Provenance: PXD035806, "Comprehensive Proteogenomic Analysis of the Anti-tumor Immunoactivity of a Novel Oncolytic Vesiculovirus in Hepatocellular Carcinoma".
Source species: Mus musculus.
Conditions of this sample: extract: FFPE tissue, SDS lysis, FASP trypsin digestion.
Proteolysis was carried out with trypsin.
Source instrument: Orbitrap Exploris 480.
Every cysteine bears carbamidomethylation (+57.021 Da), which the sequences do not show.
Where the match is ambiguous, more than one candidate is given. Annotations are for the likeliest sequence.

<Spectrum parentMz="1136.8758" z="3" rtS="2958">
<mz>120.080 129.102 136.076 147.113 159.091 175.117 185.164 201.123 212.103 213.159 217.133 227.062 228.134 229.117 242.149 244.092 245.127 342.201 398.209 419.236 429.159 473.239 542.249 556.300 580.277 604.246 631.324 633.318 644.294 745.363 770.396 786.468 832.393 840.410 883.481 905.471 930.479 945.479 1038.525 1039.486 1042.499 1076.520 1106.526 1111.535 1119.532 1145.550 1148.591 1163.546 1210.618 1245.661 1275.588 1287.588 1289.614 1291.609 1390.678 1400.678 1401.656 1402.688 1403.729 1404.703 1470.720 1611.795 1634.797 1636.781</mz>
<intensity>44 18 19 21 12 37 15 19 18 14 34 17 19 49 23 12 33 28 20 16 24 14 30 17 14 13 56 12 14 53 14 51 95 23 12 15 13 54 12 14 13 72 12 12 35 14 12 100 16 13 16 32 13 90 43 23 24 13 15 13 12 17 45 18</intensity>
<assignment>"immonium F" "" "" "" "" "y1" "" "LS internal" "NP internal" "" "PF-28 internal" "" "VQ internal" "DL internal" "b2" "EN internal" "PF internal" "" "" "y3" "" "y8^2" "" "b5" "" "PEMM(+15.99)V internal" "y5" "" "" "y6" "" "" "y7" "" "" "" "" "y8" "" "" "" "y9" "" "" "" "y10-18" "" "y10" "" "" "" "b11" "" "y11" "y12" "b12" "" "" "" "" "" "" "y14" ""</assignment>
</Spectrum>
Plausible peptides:
1) QLLSNPEMM(+15.99)VQIMENPFVQSMLSNPDLMR, 0.50
2) QLLSNPEM(+15.99)MVQIMENPFVQSMLSNPDLMR, 0.45
The site of the modification is ambiguous.